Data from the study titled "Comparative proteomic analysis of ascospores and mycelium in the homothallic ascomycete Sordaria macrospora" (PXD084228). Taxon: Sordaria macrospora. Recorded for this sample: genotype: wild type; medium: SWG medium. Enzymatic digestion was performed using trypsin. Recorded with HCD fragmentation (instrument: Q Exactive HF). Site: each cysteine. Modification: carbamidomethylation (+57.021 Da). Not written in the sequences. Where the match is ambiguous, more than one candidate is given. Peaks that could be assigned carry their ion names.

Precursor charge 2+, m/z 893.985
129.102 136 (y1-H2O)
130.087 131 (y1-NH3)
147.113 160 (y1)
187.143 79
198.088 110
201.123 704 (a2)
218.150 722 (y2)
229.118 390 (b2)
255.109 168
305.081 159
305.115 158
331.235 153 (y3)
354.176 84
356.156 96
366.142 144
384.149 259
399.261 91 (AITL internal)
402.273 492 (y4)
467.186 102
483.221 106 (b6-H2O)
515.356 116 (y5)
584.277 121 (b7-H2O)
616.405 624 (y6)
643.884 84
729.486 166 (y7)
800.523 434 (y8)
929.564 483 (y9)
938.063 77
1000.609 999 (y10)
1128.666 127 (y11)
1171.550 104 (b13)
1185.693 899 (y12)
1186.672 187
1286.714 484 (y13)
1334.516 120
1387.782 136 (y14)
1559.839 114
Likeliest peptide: VEGGGTTGQAEAITLAIAK
ID confidence: 99%
Modifications: none; Chemical formula: C76H131N21O28; Calculated monoisotopic mass: 1785.9472 Da; Matched intensity: 80%; Cleavages seen: 15 of 18; Source protein: Small ribosomal subunit protein uS9m (SMACR_02672, A0A8S9A3G5); Residues: 254-272; Order not fixed by the main ion series: V1-E2